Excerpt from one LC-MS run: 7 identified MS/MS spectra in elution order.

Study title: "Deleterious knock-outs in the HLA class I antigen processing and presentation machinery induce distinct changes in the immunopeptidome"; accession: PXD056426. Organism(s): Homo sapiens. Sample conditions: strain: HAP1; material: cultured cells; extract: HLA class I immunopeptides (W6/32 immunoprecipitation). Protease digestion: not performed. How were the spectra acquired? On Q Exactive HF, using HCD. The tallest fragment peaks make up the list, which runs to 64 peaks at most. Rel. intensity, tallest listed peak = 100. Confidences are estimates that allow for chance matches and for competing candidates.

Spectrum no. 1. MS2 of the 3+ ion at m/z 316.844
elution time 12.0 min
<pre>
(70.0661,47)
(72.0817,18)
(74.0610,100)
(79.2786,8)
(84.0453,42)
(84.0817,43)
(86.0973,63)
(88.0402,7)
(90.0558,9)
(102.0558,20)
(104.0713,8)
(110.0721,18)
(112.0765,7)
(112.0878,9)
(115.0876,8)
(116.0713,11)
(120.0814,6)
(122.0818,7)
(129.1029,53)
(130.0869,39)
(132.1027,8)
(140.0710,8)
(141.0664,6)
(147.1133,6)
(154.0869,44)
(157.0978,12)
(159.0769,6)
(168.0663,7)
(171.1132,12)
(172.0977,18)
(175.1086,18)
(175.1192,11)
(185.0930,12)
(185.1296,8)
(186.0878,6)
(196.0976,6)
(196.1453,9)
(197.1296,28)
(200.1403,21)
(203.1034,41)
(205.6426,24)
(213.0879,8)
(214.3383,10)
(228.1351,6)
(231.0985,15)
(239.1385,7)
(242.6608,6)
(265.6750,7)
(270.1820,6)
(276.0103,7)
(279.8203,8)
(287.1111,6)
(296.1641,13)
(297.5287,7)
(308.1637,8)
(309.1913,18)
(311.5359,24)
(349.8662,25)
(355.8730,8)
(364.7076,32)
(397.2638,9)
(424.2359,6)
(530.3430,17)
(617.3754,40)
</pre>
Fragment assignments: 132.1027 y1 +L, 530.3430 y5, 265.6750 y5 2+, 617.3754 y6 +S, 309.1913 y6 2+, 424.2359 y8 2+ +TE, 203.1034 b2 +TT, 200.1403 y3-NH3 2+, 364.7076 y7-H2O 2+, 185.0930 b2-H2O, 74.0610 a1, 175.1086 a2, 84.0453 immonium E-H2O, 84.0817 immonium K-NH3, 86.0973 immonium L/I, 102.0558 immonium E, 112.0878 immonium R-NH3
Peptide: TTESGGRKL
Confidence: 0.99
Calculated monoisotopic mass: 947.5036 Da; Explained intensity: 44%; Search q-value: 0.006; From protein: Cysteine-rich PDZ-binding protein (CRIPT, Q9P021)

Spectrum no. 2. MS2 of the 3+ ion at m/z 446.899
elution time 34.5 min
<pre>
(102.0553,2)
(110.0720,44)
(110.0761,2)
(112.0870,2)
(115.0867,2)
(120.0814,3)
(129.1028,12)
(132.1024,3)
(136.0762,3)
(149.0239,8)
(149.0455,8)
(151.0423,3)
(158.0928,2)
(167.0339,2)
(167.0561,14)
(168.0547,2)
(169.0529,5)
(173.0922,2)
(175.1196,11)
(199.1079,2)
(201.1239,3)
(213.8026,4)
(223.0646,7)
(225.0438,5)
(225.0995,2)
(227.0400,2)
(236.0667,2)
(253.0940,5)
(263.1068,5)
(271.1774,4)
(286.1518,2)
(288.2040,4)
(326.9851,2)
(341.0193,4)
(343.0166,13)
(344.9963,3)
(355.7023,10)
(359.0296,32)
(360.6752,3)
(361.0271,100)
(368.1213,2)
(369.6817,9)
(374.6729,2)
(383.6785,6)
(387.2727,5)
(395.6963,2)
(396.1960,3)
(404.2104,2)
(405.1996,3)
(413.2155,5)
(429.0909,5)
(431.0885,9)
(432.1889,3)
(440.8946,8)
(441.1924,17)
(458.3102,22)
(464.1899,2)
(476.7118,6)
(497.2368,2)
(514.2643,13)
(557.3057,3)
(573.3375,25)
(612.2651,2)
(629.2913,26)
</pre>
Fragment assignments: 175.1196 y1 +R, 288.2040 y2 +L, 387.2727 y3 +V, 458.3102 y4 +A, 573.3375 y5 +D, 355.7023 y6 2+ +H, 413.2155 y7 2+ +D, 286.1518 b2 +RE, 514.2643 b4 +ID, 629.2913 b5 +D, 383.6785 b6 2+ +H, 441.1924 b7 2+ +D, 476.7118 b8 2+ +A, 158.0928 y1-NH3, 271.1774 y2-NH3, 404.2104 y7-H2O 2+, 497.2368 b4-NH3, 612.2651 b5-NH3, 374.6729 b6-H2O 2+, 432.1889 b7-H2O 2+, 440.8946 precursor-H2O 3+, 225.0995 int DH-CO, 253.0940 int DH, 368.1213 int DDH, 102.0553 immonium E, 110.0720 immonium H, 112.0870 immonium R-NH3
Peptide: REIDDHDAVLR
Confidence: 0.99
Calculated monoisotopic mass: 1337.6688 Da; Explained intensity: 45%; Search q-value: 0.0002; From protein: Beta-galactoside alpha-2,6-sialyltransferase 1 (ST6GAL1, P15907)

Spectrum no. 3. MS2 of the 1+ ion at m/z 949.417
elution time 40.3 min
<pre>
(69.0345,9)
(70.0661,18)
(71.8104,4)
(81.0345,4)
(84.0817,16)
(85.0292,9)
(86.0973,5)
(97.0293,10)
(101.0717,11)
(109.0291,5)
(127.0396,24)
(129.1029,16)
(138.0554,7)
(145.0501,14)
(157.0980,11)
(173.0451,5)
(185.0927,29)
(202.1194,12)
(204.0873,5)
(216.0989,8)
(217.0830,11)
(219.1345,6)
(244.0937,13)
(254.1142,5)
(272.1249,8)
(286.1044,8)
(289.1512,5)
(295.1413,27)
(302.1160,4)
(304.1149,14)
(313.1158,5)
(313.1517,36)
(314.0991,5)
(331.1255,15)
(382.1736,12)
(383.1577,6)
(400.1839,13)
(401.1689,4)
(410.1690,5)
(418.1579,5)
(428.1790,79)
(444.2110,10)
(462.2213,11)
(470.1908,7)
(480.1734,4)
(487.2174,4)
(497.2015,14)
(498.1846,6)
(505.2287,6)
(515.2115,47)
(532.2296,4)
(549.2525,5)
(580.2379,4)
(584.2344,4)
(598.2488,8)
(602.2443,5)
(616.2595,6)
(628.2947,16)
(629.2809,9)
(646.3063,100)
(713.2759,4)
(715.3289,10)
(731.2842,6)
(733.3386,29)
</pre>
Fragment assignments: 219.1345 y2 +SL, 462.2213 y4 +QD, 549.2525 y5 +S, 646.3063 y6 +P, 733.3386 y7 +S, 217.0830 b2 +SE, 304.1149 b3 +S, 401.1689 b4 +P, 616.2595 b6 +SQ, 731.2842 b7 +D, 444.2110 y4-H2O, 532.2296 y5-NH3, 628.2947 y6-H2O, 629.2809 y6-NH3, 715.3289 y7-H2O, 383.1577 b4-H2O, 470.1908 b5-H2O, 598.2488 b6-H2O, 713.2759 b7-H2O, 254.1142 int SPS-H2O, 272.1249 int SPS, 295.1413 int PSQ-H2O, 313.1158 int SQD-H2O, 313.1517 int PSQ, 331.1255 int SQD, 400.1839 int SPSQ, 418.1579 int SQDS, 428.1790 int PSQD, 515.2115 int PSQDS, 70.0661 immonium P, 86.0973 immonium L/I, 101.0717 immonium Q
Peptide: SESPSQDSL
Confidence: 0.99
Calculated monoisotopic mass: 948.4036 Da; Explained intensity: 65%; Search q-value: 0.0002; From protein: Kanadaptin (SLC4A1AP, Q9BWU0)

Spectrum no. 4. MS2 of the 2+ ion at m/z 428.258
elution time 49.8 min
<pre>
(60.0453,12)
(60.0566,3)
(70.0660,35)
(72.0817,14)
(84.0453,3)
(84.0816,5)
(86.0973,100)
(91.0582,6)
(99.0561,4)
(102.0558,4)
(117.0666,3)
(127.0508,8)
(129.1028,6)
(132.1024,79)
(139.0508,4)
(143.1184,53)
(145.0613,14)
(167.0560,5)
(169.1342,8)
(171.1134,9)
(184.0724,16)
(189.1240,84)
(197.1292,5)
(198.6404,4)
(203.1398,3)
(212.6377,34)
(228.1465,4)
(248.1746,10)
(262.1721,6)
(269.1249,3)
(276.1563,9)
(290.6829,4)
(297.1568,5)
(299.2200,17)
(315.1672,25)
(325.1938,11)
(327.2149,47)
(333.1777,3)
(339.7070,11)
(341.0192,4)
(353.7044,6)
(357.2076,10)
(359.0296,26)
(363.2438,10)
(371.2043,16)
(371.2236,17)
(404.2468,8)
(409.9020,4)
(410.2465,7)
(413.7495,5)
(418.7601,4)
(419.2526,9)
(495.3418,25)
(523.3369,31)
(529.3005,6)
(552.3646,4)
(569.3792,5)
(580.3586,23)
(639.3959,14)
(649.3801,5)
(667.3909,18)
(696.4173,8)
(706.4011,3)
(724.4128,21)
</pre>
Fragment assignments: 132.1024 y1 +L, 189.1240 y2 +G, 276.1563 y3 +S, 333.1777 y4 +G, 529.3005 y6 +PV, 228.1465 b2 +RA, 327.2149 b3 +V, 212.6377 b4 2+ +P, 523.3369 b5 +V, 262.1721 b5 2+, 580.3586 b6 +G, 290.6829 b6 2+, 667.3909 b7 +S, 724.4128 b8 +G, 171.1134 y2-H2O, 315.1672 y4-H2O, 649.3801 b7-H2O, 325.1938 b7-H2O 2+, 706.4011 b8-H2O, 353.7044 b8-H2O 2+, 299.2200 a3, 495.3418 a5, 552.3646 a6, 639.3959 a7, 696.4173 a8, 419.2526 precursor-H2O 2+, 117.0666 int GS-CO, 127.0508 int GS-H2O, 145.0613 int GS, 169.1342 int VP-CO, 197.1292 int VP, 60.0453 immonium S, 70.0660 immonium P, 72.0817 immonium V, 86.0973 immonium L/I
Peptide: RAVPVGSGL
Confidence: 0.99
Calculated monoisotopic mass: 854.4974 Da; Explained intensity: 73%; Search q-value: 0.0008; From protein: tRNA dimethylallyltransferase (TRIT1, Q9H3H1)

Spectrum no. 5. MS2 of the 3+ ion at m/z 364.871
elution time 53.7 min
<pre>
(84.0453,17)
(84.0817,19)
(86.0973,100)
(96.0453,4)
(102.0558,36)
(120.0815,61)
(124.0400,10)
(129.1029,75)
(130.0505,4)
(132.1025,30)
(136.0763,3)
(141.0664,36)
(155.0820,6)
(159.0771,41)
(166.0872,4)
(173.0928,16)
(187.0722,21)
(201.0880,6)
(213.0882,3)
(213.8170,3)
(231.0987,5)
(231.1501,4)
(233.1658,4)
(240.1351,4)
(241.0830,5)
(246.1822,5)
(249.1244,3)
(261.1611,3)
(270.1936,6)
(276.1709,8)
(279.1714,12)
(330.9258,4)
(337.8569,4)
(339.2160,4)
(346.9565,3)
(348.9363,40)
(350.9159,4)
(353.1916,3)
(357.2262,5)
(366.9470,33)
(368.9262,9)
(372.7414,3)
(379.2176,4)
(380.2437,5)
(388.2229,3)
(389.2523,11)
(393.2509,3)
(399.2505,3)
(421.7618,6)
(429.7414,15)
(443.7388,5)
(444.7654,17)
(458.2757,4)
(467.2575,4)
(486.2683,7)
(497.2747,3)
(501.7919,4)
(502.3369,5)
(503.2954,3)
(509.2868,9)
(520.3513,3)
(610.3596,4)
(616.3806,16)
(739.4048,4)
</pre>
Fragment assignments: 132.1025 y1 +L, 279.1714 y2 +F, 520.3513 y4 +KI, 389.2523 y6 2+ +EK, 187.0722 b2 +GE, 261.1611 y2-H2O, 380.2437 y6-H2O 2+, 444.7654 y7-H2O 2+, 509.2868 y8-H2O 2+, 159.0771 a2, 84.0453 immonium E-H2O, 84.0817 immonium K-NH3, 86.0973 immonium L/I, 102.0558 immonium E, 120.0815 immonium F
Peptide: GEEEKKIFL
Confidence: 0.99
Calculated monoisotopic mass: 1091.5863 Da; Explained intensity: 48%; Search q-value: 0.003; From protein: Phosphatidylinositol 5-phosphate 4-kinase type-2 gamma (PIP4K2C, Q8TBX8)

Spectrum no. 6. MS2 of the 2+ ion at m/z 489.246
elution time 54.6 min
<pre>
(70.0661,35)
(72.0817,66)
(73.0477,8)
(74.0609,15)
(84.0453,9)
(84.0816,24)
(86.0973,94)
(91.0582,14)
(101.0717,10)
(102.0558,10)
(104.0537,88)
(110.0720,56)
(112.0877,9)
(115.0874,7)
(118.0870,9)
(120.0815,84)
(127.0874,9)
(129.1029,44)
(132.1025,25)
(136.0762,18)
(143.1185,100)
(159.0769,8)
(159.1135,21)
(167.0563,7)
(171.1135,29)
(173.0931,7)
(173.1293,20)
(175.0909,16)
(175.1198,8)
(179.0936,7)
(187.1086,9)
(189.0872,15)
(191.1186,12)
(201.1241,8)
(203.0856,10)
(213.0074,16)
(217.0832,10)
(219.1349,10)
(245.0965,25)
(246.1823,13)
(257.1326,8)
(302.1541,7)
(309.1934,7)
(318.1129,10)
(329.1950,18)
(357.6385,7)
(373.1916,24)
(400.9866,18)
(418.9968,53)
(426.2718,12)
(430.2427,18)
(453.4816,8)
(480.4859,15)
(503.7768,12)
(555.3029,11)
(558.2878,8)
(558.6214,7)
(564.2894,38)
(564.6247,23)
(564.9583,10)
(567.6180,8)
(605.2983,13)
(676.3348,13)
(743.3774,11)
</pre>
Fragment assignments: 118.0870 y1 +V, 246.1823 y2 +K, 605.2983 y5 +DPM(ox), 676.3348 y6 +A, 171.1135 b2 +GL, 302.1541 b3 +M, 373.1916 b4 +A, 426.2718 y4-CH4SO, 743.3774 y7-CH4SO, 143.1185 a2, 318.1129 int MAD, 70.0661 immonium P, 72.0817 immonium V, 84.0816 immonium K-NH3, 86.0973 immonium L/I, 104.0537 immonium M
Peptide: GLMADPM(ox)KV
Confidence: 0.98
Calculated monoisotopic mass: 976.4722 Da; Explained intensity: 41%; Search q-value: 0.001; From protein: Nuclear receptor corepressor 2 (NCOR2, Q9Y618)

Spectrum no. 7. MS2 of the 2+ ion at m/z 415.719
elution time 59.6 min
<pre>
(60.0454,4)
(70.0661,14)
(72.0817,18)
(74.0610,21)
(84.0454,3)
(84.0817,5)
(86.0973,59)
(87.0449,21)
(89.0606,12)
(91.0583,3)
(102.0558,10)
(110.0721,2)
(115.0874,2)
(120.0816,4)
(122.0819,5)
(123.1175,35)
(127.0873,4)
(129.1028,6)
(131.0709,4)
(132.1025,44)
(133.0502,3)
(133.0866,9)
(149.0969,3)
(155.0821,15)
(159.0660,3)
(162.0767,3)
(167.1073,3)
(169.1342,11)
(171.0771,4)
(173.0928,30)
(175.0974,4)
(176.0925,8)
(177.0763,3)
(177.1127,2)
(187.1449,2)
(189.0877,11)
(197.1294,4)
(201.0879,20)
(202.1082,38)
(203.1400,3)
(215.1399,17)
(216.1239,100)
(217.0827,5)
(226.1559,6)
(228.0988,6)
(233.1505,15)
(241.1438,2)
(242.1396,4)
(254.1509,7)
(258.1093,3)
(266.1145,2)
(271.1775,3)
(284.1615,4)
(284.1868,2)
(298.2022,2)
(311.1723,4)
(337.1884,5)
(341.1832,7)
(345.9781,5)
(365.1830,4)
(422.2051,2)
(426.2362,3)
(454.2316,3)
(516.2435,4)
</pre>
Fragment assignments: 132.1025 y1 +L, 233.1505 y2 +T, 201.0879 b2 +AE, 258.1093 b3 +G, 454.2316 b5 +PV, 215.1399 y2-H2O, 173.0928 a2, 426.2362 a5, 254.1509 int GPV, 311.1723 int GPVG, 341.1832 int PVGS, 60.0454 immonium S, 70.0661 immonium P, 72.0817 immonium V, 74.0610 immonium T, 84.0454 immonium E-H2O, 86.0973 immonium L/I, 102.0558 immonium E
Peptide: AEGPVGSTL
Confidence: 0.95
Calculated monoisotopic mass: 829.4181 Da; Explained intensity: 42%; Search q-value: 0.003; From protein: Caskin-2 (CASKIN2, Q8WXE0)